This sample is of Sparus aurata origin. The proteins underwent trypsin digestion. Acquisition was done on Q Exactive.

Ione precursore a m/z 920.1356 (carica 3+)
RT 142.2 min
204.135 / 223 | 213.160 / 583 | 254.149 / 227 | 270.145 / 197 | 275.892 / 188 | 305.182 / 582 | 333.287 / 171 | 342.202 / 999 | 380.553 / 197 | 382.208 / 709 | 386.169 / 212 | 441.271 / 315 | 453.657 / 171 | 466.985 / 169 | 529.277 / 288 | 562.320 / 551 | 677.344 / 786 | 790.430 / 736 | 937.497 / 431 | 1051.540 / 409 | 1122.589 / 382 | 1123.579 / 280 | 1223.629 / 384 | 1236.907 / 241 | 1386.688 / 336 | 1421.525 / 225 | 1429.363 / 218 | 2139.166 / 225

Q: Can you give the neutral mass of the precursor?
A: 2757.385 Da. Working: subtract the proton mass 1.00728 from the m/z, then multiply by 3.

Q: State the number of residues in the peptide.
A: 26 amino acid residues.

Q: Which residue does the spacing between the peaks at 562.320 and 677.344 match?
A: The distance between the peaks is 115.024, which fits the residue mass of aspartate (D), 115.027.

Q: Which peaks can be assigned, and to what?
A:
m/z 204.14: y(2)
m/z 305.18: y(3)
m/z 562.32: y(6)
m/z 677.34: y(7)
m/z 790.43: y(8)
m/z 937.50: y(9)
m/z 1051.54: y(10)
m/z 1122.59: y(11)
m/z 1223.63: y(12)
m/z 1386.69: y(13)
m/z 213.16: b(2)
m/z 342.20: b(3)
m/z 441.27: b(4)
m/z 254.15: internal-PGV
m/z 382.21: internal-QPGV
m/z 529.28: internal-PGVQF

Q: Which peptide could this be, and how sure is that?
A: VLEVSTSQPGVQFYTANFLDGSITGK
Conf.: 0.99

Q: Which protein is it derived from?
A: Aldose 1-epimerase (GALM, A0A671WL13), residues 270 to 295.

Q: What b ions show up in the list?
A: b2, b3 and b4.

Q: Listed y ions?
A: y2, y3, y6, y7, y8, y9, y10, y11, y12 and y13.